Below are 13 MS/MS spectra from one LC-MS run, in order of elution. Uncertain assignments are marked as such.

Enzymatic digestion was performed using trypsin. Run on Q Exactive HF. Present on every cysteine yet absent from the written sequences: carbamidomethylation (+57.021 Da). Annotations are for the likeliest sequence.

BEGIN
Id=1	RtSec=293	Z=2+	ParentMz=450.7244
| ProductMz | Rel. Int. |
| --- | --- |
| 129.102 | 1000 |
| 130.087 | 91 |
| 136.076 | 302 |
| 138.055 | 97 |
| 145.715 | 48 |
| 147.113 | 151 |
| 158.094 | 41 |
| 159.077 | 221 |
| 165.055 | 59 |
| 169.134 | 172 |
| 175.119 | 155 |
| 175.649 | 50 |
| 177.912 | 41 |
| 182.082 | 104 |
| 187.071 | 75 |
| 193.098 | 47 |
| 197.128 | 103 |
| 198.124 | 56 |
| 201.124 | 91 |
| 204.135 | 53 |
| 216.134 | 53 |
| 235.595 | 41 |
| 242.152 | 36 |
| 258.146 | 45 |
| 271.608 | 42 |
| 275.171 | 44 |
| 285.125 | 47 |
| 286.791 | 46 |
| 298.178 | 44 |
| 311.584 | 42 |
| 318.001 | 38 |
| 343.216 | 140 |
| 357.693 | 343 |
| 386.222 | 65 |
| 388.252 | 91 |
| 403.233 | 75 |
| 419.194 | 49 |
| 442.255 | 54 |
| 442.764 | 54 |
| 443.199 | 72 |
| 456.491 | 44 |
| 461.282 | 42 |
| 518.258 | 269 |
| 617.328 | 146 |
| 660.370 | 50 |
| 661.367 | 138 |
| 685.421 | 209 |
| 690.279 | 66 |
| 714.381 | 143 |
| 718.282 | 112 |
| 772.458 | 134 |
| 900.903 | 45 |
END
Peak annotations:
mz,ion
147.11,y1
204.14,y2
403.23,y4
518.26,y5
617.33,y6
714.38,y7
357.69,y7^2
187.07,b2
129.10,y1-18
130.09,y1-17
159.08,a2
Top candidate: DAPVDAQGK (strong)

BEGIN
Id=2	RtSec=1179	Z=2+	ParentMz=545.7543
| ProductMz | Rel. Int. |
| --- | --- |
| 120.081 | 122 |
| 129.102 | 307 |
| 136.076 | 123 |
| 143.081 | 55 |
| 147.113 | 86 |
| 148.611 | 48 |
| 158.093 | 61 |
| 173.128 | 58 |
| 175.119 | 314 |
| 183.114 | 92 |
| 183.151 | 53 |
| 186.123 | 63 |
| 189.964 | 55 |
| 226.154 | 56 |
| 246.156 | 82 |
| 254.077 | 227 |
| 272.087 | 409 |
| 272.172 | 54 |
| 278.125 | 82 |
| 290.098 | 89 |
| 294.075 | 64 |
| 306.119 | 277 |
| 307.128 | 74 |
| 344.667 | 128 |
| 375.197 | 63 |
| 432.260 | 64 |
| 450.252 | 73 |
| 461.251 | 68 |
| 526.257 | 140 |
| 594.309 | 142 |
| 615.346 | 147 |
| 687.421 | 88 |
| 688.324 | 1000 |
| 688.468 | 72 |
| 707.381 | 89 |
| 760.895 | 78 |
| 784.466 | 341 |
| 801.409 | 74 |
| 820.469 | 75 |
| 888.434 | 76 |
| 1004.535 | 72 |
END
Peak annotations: no assignments
Top candidate: unknown

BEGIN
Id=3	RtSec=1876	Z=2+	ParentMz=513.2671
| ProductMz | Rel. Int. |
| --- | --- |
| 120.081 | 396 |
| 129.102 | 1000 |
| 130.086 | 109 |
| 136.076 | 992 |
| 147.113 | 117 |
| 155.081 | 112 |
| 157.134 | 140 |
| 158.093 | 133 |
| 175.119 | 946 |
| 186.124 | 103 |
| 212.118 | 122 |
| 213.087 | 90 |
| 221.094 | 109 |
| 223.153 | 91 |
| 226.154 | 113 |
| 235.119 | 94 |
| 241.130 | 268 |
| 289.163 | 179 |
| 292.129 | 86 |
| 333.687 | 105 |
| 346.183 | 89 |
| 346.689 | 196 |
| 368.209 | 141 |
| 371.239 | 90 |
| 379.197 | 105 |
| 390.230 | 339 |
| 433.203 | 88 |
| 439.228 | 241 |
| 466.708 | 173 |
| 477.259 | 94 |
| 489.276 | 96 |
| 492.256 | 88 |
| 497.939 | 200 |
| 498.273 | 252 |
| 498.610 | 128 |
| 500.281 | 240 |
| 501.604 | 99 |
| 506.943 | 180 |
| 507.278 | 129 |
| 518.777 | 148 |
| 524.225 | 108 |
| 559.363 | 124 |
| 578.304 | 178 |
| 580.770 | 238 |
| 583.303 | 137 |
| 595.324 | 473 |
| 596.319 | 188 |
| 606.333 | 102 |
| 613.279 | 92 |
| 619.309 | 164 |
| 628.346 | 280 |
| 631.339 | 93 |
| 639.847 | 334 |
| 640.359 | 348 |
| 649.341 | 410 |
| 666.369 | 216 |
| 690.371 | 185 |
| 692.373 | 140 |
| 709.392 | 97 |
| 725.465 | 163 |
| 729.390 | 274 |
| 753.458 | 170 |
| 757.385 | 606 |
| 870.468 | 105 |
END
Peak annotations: no assignments
Top candidate: no peptide assigned
Some peaks fit a peptide that may have been co-isolated: TRLEQEIATYRR (3+, m/z 512.61): y1 175.12, b3 371.24, b4 500.28, b5 628.35, y5 666.37, b6 757.39, b7 870.47

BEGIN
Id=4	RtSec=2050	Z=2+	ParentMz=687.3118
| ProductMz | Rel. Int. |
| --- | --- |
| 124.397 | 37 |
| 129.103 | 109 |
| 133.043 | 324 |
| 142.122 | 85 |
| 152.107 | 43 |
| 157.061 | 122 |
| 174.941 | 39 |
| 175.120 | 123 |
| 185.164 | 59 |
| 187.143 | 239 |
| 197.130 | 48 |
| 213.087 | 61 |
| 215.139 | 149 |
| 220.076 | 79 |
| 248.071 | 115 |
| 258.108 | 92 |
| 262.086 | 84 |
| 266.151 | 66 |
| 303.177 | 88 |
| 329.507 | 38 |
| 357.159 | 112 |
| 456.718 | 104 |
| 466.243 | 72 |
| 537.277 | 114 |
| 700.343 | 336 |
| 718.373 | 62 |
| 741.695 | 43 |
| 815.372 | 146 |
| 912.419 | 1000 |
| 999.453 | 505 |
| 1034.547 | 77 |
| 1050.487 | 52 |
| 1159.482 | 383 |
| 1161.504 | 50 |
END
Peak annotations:
mz,ion
175.12,y1
303.18,y3
466.24,y4
999.45,y9
1159.48,y10
215.14,b2
197.13,b2-18
357.16,b3-18
187.14,a2
133.04,imm C(cam)
Top candidate: LTCTPDYGYGAR (strong)

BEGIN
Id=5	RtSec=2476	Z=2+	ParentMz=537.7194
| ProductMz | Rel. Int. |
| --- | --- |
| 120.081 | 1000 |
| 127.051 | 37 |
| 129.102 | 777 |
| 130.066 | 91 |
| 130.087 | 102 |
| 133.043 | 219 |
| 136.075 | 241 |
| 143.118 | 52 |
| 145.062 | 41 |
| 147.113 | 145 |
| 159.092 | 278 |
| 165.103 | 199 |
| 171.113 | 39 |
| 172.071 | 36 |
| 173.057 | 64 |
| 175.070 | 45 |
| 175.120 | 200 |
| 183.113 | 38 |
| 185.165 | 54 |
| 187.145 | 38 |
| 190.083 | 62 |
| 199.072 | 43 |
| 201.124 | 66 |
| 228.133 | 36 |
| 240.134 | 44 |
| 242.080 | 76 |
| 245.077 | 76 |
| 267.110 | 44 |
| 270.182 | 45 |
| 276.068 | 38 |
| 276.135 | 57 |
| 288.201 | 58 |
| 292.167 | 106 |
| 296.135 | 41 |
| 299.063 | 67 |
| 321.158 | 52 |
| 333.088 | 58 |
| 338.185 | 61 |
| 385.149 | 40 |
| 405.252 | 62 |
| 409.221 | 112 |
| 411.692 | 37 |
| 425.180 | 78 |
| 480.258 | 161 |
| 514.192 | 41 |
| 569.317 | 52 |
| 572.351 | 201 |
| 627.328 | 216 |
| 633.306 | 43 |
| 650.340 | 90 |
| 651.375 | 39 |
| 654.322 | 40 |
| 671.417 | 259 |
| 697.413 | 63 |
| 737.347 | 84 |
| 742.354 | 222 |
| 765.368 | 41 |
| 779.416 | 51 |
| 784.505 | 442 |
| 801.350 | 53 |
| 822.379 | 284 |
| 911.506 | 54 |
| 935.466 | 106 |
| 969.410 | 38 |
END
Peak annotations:
mz,ion
175.12,y1
338.19,y2
409.22,y3
480.26,y4
627.33,y5
742.35,y6
173.06,b2
333.09,b3
321.16,y2-17
145.06,a2
120.08,imm F
133.04,imm C(cam)
136.08,imm Y
Top candidate: DGCDFAAYR (very strong)

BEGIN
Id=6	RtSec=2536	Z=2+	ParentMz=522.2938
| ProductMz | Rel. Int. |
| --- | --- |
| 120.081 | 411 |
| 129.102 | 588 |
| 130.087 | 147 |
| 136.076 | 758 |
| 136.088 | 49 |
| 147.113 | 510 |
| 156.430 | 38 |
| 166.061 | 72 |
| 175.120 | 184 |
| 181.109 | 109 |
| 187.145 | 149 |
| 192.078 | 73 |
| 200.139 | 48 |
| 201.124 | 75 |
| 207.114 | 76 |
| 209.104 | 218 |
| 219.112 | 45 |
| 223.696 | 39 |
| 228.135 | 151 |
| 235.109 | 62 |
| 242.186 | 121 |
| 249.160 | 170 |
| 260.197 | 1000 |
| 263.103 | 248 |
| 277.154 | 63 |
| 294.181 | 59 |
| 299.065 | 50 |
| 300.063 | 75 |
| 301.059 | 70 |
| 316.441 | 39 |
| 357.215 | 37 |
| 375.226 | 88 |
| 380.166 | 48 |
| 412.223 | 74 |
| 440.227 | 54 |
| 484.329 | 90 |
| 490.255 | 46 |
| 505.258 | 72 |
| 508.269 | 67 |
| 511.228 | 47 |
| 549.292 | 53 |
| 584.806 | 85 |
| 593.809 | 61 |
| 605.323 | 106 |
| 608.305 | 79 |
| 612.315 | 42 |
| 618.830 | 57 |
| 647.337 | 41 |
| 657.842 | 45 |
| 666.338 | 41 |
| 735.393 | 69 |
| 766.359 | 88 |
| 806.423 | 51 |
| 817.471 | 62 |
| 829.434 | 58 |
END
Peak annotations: no assignments
Top candidate: unassigned

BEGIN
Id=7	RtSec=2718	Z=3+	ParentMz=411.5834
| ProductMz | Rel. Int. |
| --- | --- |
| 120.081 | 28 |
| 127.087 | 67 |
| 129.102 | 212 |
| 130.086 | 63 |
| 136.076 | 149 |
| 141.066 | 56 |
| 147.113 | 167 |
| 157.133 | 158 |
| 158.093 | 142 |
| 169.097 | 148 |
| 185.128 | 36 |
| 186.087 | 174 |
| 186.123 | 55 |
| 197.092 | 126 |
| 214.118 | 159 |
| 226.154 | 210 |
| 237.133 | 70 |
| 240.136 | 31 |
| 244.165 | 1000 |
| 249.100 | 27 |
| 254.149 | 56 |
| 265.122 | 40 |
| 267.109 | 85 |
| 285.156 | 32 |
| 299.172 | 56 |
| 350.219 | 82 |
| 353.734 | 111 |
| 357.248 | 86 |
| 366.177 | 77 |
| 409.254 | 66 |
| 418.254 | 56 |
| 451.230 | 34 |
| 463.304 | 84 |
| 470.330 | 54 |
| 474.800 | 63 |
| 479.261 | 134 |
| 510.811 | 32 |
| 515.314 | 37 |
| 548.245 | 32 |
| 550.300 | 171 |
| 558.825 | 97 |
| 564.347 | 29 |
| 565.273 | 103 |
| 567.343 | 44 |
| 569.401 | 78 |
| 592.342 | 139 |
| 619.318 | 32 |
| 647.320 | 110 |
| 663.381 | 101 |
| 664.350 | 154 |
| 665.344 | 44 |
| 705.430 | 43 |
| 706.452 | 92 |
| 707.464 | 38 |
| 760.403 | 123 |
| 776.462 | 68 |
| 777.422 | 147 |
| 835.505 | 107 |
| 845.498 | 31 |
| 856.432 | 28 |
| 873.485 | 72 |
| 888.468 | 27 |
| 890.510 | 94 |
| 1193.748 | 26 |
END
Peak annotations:
mz,ion
147.11,y1
244.17,y2
567.34,y10^2
237.13,b2
350.22,b3
463.30,b4
592.34,b5
705.43,b6
129.10,y1-18
130.09,y1-17
226.15,y2-18
558.83,y10-17^2
564.35,a5
285.16,VGQ internal
Top candidate: VHIIELVGQPK (strong)

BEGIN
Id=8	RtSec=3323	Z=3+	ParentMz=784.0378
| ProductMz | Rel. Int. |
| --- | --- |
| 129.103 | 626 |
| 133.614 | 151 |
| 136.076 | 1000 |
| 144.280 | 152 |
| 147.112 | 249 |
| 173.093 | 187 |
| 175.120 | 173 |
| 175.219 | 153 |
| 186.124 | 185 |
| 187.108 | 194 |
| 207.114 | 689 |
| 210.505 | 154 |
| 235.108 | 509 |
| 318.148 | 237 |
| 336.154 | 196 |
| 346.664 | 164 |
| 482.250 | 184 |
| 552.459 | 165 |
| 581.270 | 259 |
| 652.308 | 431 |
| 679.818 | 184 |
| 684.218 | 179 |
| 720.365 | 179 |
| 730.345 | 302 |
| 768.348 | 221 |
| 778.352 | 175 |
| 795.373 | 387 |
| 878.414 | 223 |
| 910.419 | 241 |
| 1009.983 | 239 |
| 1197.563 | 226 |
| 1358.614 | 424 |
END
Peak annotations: no assignments
Top candidate: unknown

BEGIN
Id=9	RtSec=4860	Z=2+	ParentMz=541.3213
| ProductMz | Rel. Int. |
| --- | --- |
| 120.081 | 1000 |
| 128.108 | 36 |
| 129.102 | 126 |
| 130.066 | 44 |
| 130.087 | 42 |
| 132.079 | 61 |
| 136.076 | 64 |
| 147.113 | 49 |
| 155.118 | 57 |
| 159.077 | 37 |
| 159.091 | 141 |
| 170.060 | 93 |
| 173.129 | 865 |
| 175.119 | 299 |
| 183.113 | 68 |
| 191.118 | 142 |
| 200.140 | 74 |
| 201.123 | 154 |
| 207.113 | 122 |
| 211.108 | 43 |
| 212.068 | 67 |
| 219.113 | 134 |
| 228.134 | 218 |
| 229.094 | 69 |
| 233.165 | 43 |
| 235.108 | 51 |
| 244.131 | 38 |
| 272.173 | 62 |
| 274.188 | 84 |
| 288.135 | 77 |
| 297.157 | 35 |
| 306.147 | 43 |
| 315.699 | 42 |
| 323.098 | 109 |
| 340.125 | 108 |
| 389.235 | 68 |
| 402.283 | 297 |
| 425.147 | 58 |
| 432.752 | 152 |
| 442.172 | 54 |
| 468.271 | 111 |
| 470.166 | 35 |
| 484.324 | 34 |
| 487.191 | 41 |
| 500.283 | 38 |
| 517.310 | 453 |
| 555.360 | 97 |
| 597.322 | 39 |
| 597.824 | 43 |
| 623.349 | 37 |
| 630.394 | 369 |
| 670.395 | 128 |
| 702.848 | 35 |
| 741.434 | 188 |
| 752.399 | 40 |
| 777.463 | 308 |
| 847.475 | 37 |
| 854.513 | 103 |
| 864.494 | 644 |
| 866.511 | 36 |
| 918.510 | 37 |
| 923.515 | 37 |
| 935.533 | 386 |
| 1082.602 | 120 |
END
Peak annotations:
mz,ion
175.12,y1
272.17,y2
484.32,y4
555.36,y5
670.40,y6
741.43,y7
854.51,y8
228.13,b2
211.11,b2-17
200.14,a2
Top candidate: LNLADALVPR (strong)
Probably mixed in: FASFIDKVR (2+, m/z 541.80): b2 219.11, y2 274.19, b3 306.15, y3 402.28, y4 517.31, y5 630.39, y6 777.46, y7 864.49, y8 935.53

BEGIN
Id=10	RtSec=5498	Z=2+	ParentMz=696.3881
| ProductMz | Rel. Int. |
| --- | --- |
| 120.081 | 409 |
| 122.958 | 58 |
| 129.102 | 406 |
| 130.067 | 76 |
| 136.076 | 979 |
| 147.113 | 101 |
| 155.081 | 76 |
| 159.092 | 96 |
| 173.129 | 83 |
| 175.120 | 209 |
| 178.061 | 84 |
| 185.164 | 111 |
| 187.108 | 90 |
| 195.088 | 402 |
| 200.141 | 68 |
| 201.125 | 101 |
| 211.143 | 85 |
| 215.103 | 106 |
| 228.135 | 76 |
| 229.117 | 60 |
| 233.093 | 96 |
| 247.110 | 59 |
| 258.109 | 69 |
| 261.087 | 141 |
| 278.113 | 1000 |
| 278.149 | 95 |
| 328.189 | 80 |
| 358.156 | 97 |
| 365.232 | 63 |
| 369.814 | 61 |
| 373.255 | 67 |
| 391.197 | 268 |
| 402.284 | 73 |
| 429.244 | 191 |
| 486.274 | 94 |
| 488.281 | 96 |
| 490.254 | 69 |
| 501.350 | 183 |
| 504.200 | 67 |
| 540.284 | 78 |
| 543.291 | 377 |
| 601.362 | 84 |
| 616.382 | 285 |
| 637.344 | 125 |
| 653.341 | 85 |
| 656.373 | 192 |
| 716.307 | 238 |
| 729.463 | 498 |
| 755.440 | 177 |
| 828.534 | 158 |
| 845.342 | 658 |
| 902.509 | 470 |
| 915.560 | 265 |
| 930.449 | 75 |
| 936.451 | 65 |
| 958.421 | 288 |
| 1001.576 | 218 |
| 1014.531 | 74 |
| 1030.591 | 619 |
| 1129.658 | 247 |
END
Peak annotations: no assignments
Top candidate: no confident match
Some peaks fit a peptide that may have been co-isolated: GHYTEGAELVDSVLDVVRK (3+, m/z 696.36): y1 147.11, b2 195.09, y3 402.28, y4 501.35, y5 616.38, y6 729.46, y7 828.53, b8 845.34, y8 915.56, b9 958.42, y9 1030.59, y10 1129.66

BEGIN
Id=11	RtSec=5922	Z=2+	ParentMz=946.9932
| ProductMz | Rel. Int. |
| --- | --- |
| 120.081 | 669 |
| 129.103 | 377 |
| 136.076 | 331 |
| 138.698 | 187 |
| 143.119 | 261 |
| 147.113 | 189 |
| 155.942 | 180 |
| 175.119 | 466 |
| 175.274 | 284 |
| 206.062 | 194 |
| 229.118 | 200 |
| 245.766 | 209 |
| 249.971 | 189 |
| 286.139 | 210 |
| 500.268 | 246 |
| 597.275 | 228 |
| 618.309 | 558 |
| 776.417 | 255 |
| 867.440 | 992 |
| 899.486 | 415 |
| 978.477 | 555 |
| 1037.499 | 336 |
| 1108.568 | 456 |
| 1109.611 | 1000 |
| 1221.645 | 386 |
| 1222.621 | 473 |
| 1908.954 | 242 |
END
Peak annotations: no assignments
Top candidate: not identified

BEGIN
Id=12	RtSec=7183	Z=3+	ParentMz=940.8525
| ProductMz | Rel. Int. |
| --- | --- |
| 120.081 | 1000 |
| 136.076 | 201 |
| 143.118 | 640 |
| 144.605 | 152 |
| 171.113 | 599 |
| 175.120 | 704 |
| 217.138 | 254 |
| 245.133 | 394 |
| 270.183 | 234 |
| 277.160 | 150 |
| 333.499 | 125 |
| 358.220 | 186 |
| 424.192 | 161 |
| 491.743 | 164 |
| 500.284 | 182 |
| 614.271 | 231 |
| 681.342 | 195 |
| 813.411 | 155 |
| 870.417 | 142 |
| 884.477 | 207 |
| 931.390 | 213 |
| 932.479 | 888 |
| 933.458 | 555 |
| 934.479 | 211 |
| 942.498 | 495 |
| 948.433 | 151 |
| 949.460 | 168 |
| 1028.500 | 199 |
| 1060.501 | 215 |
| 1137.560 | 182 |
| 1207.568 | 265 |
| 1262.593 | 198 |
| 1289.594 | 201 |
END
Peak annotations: no assignments
Top candidate: no confident match

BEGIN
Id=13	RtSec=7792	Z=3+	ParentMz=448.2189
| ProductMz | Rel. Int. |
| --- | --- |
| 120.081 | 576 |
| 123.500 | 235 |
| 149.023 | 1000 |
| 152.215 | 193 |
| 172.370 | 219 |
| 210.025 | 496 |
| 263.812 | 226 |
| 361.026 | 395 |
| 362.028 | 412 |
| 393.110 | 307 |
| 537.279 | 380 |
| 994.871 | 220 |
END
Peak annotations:
mz,ion
537.28,y10^2
Top candidate: DGPVGMPSQTTPR (weak)